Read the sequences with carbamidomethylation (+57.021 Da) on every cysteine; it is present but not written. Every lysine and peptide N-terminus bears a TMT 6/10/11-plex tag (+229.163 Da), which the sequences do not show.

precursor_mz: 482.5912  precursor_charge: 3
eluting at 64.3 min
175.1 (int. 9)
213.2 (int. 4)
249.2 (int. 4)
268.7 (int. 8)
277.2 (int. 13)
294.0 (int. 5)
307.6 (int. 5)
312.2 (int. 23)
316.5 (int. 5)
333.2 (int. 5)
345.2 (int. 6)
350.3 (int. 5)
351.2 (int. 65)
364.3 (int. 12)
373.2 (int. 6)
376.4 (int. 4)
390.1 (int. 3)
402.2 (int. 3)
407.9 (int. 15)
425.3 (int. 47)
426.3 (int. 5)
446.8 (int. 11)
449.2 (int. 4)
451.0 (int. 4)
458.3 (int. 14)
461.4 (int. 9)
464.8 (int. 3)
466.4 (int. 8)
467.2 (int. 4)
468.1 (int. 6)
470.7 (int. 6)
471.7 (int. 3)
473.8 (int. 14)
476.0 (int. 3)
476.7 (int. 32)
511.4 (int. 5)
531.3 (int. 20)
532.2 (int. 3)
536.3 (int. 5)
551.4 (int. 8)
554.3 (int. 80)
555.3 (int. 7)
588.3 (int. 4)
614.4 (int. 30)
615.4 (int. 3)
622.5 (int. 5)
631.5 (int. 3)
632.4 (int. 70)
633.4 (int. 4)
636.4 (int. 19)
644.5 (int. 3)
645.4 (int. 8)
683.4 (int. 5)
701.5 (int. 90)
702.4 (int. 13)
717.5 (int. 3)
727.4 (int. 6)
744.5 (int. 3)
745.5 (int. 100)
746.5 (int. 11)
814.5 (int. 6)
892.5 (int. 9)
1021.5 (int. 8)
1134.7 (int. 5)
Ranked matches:
1. N[+0.9840]GETLFELHR 99%
Elemental formula: C61[13C]4H101N16[15N]O20
Monoisotopic mass: 1444.7513 Da
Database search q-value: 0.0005
From protein: Serine protease FAM111A (FAM111A, Q96PZ2)
Species: Homo sapiens
Precursor neutral mass: 1444.752 Da
Residues the ladder does not order: none
Explained peaks:
* 175.1 = y1
* 213.2 = y3(2+)
* 312.2 = y2
* 345.2 = b1
* 351.2 = y5(2+)
* 364.3 = b5-H2O(2+)
* 373.2 = b5(2+)
* 402.2 = b2
* 407.9 = y6(2+)
* 425.3 = y3
* 426.3 = y3 13C
* 446.8 = b6(2+)
* 458.3 = y7(2+)
* 476.7 = p-H2O(3+)
* 511.4 = b7(2+)
* 531.3 = b3
* 532.2 = b3 13C
* 536.3 = y4-H2O
* 551.4 = y9(2+)
* 554.3 = y4
* 555.3 = y4 13C
* 614.4 = b4-H2O
* 632.4 = b4
* 633.4 = b4 13C
* 636.4 = b9(2+)
* 683.4 = y5-H2O
* 701.5 = y5
* 702.4 = y5 13C
* 727.4 = b5-H2O
* 745.5 = b5
* 746.5 = b5 13C
* 814.5 = y6
* 892.5 = b6
* 1021.5 = b7
* 1134.7 = b8

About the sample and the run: Biological source: Homo sapiens. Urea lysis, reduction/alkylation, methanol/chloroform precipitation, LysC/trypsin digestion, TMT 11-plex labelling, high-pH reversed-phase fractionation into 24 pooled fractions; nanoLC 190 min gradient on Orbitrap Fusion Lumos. Experimental condition: run type: fraction series; strain: Jurkat; material: cells; health: T-cell acute lymphoblastic leukemia cell line; time: 4 hours; tmt channels: vehicle (DMSO) x3, ALV1 1 µM, ALV2 1 µM; fraction: 16. Proteolysis: trypsin. Fragmentation: CID; instrument: Orbitrap Fusion Lumos. Low-resolution MS/MS; allow 0.5 m/z on fragment masses.